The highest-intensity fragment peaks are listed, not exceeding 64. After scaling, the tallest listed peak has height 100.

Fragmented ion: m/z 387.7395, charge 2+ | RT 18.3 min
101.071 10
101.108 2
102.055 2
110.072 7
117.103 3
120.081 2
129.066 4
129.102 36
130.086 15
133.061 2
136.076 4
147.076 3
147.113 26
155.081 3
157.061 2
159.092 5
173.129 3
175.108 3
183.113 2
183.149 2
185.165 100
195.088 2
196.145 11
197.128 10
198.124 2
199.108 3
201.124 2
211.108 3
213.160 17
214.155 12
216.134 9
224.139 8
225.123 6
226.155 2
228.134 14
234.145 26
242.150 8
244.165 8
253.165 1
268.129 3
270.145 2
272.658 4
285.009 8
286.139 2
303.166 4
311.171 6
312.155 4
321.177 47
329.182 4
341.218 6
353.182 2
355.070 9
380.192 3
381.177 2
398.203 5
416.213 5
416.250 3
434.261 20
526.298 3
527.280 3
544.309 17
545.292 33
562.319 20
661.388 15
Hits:
1) LVQLSSK (99%)
PTMs: none | Theoretical neutral mass: 773.4647 Da | Precursor mass error: -0.3 ppm | Cleavages seen: 6 of 6 | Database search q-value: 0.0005 | Protein match: Epidermal growth factor receptor kinase substrate 8-like protein 2 (Eps8l2, Q99K30) | Position in protein: 78-84 | Species: Mus musculus | Precursor neutral mass: 773.464 Da | Order taken from the database: none
Fragment assignments: 147.113 y1 | 234.145 y2 | 321.177 y3 | 434.261 y4 | 562.319 y5 | 661.388 y6 | 213.160 b2 | 341.218 b3 | 129.102 y1-H2O | 130.086 y1-NH3 | 216.134 y2-H2O | 303.166 y3-H2O | 416.250 y4-H2O | 544.309 y5-H2O | 545.292 y5-NH3 | 272.658 y5-H2O++ | 185.165 a2 | 173.129 internal LS-CO | 183.113 internal LS-H2O | 201.124 internal LS | 214.155 internal QL-CO | 228.134 internal VQ | 242.150 internal QL | 311.171 internal QLS-H2O | 329.182 internal QLS | 416.213 internal QLSS | 101.071 Imm-Q | 101.108 Imm-K

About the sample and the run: Species sampled: Mus musculus. Sample conditions: fraction: SAX fraction pH 11. Protease: trypsin. The peptide ions were fragmented by HCD.